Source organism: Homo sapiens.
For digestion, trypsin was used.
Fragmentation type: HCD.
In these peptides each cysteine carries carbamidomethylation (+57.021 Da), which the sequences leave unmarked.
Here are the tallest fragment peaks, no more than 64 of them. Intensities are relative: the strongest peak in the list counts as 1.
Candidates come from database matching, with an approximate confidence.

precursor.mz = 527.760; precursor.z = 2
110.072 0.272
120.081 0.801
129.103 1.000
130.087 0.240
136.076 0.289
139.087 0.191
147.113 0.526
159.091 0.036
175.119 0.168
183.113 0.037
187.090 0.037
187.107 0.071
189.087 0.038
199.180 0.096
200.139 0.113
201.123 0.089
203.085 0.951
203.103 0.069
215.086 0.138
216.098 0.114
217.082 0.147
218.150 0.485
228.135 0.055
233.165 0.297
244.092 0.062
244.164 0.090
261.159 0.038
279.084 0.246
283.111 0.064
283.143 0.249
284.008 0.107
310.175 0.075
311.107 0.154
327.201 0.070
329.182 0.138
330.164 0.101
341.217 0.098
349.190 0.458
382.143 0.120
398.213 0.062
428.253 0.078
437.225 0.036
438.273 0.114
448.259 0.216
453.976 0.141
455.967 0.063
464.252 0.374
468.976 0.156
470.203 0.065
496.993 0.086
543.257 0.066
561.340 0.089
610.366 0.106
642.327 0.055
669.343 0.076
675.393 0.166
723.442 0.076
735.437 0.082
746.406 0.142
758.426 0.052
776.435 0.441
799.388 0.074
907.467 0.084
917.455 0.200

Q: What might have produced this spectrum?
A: M[Oxidation]MTNLVMAK, probability 0.90; MM[Oxidation]TNLVMAK, probability 0.10

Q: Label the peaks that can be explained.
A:
| m/z | ion |
|---|---|
| 129.10 | y1-H2O |
| 130.09 | y1-NH3 |
| 147.11 | y1 |
| 200.14 | y2-H2O |
| 201.12 | y2-NH3 |
| 215.09 | b2-CH4SO |
| 218.15 | y2 |
| 279.08 | b2 |
| 327.20 | NLV internal |
| 329.18 | TNL internal |
| 349.19 | y3 |
| 428.25 | TNLV internal |
| 448.26 | y4 |
| 543.26 | b5-CH4SO |
| 561.34 | y5 |
| 642.33 | b6-CH4SO |
| 675.39 | y6 |
| 758.43 | y7-H2O |
| 776.44 | y7 |
| 907.47 | y8 |